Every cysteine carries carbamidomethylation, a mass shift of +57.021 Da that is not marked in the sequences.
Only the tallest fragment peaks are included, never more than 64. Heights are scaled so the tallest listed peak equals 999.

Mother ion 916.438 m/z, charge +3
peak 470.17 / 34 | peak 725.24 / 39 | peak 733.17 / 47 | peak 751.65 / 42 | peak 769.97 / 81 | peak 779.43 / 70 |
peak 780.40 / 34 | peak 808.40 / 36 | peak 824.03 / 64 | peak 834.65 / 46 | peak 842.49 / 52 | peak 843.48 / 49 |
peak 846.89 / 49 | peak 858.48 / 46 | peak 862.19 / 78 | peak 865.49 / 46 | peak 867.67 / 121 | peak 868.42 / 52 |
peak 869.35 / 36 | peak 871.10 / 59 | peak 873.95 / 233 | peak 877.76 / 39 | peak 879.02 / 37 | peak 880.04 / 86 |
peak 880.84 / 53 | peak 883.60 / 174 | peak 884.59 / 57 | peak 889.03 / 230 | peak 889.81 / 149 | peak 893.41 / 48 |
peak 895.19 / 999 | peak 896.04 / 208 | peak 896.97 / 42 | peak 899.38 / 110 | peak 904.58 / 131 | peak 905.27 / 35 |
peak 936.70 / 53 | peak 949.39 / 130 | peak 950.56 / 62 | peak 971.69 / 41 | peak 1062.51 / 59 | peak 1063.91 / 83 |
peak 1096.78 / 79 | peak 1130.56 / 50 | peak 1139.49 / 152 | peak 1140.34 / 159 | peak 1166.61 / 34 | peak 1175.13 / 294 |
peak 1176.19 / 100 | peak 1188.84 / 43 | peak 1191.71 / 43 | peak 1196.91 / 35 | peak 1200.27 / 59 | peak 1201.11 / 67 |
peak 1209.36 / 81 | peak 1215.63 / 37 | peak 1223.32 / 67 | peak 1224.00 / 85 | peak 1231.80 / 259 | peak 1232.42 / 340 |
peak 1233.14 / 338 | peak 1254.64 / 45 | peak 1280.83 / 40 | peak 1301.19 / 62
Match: M[Oxidation]HNASTM[Oxidation]AGMAFANAFLGISHSIAHK
Confidence: favoured, 80%
Not ruled out: M[Oxidation]HNASTMAGM[Oxidation]AFANAFLGISHSIAHK - outside chance, 15%
The site of the modification is ambiguous.
From protein: Aldehyde-alcohol dehydrogenase (C8U37_1337, A0A2T5I843); Residues: 709-734; Organism: Trichococcus patagoniensis
Fragment matches (top candidate): 470.17 is b4+, 769.97 is b15++, 779.43 is y7+, 780.40 is y7+ isotope, 842.49 is y16++, 867.67 is b25+++ or y25+++, 949.39 is y9+, 950.56 is y9+ isotope, 1062.51 is y10+, 1096.78 is b21++, 1139.49 is y22++, 1140.34 is b22++, 1175.13 is y23++, 1196.91 is b23++, 1209.36 is y11+, 1231.80 is y24++

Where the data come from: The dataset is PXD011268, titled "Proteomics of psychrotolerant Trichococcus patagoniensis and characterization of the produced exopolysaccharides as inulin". The specimen is from Trichococcus patagoniensis. Sample conditions: strain: DSM 18806T; material: cells; treatment: growth at 30 °C; extract: French press lysate, in-gel tryptic digest; fraction: gel slice a. Protein cleavage by trypsin. The mass spectrometer used was LTQ Orbitrap, with CID as the fragmentation method. The fragment scans are low resolution (about ±0.5 m/z).